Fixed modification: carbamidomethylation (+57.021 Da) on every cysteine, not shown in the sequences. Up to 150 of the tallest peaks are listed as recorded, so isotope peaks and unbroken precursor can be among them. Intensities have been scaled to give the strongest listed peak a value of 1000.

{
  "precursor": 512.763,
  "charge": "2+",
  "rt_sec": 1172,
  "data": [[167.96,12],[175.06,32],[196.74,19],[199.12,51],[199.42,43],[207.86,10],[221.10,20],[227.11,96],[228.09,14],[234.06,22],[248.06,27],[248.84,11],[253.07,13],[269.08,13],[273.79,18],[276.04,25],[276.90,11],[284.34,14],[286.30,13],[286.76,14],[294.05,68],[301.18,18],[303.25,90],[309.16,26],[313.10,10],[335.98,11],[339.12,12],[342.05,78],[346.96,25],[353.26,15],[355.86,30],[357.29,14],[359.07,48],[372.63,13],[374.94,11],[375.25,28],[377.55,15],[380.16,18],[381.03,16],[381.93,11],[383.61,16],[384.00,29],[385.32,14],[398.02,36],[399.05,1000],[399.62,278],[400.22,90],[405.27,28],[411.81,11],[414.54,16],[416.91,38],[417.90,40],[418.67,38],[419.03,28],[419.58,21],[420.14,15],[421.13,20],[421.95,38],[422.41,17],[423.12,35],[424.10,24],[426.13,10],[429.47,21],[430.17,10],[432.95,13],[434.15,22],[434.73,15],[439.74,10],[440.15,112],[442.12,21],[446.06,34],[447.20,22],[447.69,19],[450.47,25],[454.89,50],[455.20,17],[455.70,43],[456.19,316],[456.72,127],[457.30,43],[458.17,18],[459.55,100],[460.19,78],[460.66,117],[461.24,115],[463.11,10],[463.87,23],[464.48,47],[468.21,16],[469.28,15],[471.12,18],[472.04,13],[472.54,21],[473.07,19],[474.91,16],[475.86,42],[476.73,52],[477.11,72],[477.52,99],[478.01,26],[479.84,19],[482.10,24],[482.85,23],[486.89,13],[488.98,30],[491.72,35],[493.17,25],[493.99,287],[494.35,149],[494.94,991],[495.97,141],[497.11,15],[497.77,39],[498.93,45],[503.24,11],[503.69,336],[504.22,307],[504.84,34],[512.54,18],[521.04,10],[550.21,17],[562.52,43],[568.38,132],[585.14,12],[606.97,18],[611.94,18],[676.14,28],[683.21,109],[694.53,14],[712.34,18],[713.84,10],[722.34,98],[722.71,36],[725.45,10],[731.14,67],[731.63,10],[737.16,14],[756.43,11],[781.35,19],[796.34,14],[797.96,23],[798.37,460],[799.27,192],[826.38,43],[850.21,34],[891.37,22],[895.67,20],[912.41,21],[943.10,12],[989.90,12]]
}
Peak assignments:
* 798.37 = y6
* 503.69 = precursor-H2O^2+
* 456.19 = y7^2+
* 399.62 = y6^2+
* 799.27 = y6 13C
* 568.38 = y4
* 440.15 = y3
* 683.21 = y5
* 722.34 = b6
* 227.11 = b2
* 303.25 = y2
* 199.12 = a2
* 175.06 = y1
What it could be:
  IIDDQHQR (almost certain, 99%)
Mods: none
Theoretical neutral mass: 1023.5098 Da
Explained intensity: 26%
Backbone bonds with an ion: 7 of 7
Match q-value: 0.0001

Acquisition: The analysed material came from Arabidopsis thaliana. The protein sample was treated with trypsin for digestion. The peptide ions were fragmented by CID; the mass spectrometer was Orbitrap Fusion. The fragment scans are low resolution (about ±0.5 m/z).